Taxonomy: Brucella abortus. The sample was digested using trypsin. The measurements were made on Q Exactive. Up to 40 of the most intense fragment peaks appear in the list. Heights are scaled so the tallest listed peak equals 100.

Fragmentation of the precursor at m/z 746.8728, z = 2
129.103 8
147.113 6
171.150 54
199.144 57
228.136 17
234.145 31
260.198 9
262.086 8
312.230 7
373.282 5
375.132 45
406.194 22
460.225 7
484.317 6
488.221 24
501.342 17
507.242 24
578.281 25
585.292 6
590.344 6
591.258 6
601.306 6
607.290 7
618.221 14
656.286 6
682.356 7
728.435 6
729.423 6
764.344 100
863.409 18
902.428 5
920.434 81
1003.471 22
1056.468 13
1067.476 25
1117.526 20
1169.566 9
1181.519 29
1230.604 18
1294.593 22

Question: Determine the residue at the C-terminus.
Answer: Lysine, written K.

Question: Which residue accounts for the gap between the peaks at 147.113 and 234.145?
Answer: Between the peaks lies a gap of 87.032, matching serine (S), for which the residue mass is 87.032.

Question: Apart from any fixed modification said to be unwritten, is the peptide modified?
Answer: Yes. What should be reported: oxidation on M5.

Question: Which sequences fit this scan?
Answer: VVLNM[+15.9949]GVGEATGDSK (confidence 0.99)

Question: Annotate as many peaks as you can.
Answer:
m/z 764.344: y8+
m/z 920.434: y10+
m/z 199.144: b2+
m/z 171.150: a2+
m/z 234.145: y2+
m/z 1181.519: y12+
m/z 578.281: y6+
m/z 1067.476: y11+
m/z 507.242: y5+
m/z 1294.593: y13+
m/z 1003.471: y11-CH4SO+
m/z 406.194: y4+
m/z 1230.604: y13-CH4SO+
m/z 863.409: y9+
m/z 228.136: int(LN)
m/z 129.103: y1-H2O+
m/z 262.086: int(NM[+15.9949])
m/z 312.230: b3+
m/z 147.113: y1+
m/z 591.258: y12++
m/z 902.428: y10-H2O+

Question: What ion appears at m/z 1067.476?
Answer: The ion at m/z 1067.476 is y11+, corresponding to the last 11 residues (MGVGEATGDSK), charge 1+.

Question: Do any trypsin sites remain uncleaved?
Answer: It has none.

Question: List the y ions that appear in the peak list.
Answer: y1, y2, y4, y5, y6, y8, y9, y10, y11, y12 and y13.